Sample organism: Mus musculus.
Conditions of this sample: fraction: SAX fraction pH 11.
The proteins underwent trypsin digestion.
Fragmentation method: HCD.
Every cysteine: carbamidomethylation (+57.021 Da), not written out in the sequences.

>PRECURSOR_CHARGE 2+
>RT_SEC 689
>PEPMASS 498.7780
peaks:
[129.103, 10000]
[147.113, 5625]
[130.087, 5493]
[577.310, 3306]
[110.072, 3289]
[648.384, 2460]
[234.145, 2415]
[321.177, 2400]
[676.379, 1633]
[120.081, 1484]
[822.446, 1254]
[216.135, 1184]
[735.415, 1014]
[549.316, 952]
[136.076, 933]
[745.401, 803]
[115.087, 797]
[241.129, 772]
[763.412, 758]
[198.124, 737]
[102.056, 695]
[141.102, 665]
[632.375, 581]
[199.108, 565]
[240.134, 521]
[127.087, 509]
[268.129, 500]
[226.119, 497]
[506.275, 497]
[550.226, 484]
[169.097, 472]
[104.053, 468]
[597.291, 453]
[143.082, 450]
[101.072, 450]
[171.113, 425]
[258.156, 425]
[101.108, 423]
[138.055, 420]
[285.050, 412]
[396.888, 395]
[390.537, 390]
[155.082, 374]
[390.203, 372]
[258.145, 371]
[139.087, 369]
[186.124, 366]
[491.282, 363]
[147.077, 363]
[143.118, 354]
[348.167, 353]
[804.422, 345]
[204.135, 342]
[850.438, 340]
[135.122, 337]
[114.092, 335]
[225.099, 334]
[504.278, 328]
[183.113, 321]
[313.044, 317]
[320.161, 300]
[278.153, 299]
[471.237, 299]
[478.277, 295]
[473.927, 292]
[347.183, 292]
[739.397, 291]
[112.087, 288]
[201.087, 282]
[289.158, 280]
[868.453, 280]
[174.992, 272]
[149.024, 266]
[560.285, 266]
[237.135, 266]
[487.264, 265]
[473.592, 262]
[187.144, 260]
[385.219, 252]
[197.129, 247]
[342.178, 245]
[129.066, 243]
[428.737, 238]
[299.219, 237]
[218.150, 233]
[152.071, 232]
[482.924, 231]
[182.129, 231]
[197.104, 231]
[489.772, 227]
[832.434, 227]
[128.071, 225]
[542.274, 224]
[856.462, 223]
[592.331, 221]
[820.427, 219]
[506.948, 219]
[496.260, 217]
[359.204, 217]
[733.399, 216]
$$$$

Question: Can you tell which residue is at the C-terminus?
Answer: Lysine [K].

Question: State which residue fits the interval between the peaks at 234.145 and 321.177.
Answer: The gap comes to 87.032. The residue that fits is serine (S), residue mass 87.032.

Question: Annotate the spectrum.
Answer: y(1) +K = 147.113 | y(2) +S = 234.145 | y(3) +S = 321.177 | y(5) +AV = 491.282 | y(7) +TF = 739.397 | b(2) +TR = 258.156 | b(3) +T = 359.204 | b(4) +F = 506.275 | b(5) +A = 577.310 | b(5)++ = 289.158 | b(6) +V = 676.379 | b(7) +S = 763.412 | b(8) +S = 850.438 | y(1)-H2O = 129.103 | y(1)-NH3 = 130.087 | y(2)-H2O = 216.135 | b(2)-NH3 = 241.129 | b(3)-NH3 = 342.178 | b(5)-NH3 = 560.285 | b(7)-H2O = 745.401 | b(8)-H2O = 832.434 | a(4) = 478.277 | a(5) = 549.316 | a(6) = 648.384 | a(7) = 735.415 | a(8) = 822.446 | precursor-H2O++ = 489.772 | internal AVS-H2O = 240.134 | internal AVS = 258.145 | internal TFA = 320.161 | immonium K = 101.108 | immonium R-NH3 = 112.087 | immonium F = 120.081

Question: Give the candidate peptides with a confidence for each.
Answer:
1) TRTFAVSSK: 99%

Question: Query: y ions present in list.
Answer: y1, y2, y3, y5 and y7.

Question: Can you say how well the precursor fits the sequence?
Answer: Error +1.5 ppm vs. calculated m/z 498.7773.

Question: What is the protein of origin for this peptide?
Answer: Charged multivesicular body protein 2b (Chmp2b, Q8BJF9), residues 73 to 81.

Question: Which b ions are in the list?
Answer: b2, b3, b4, b5, b6, b7 and b8.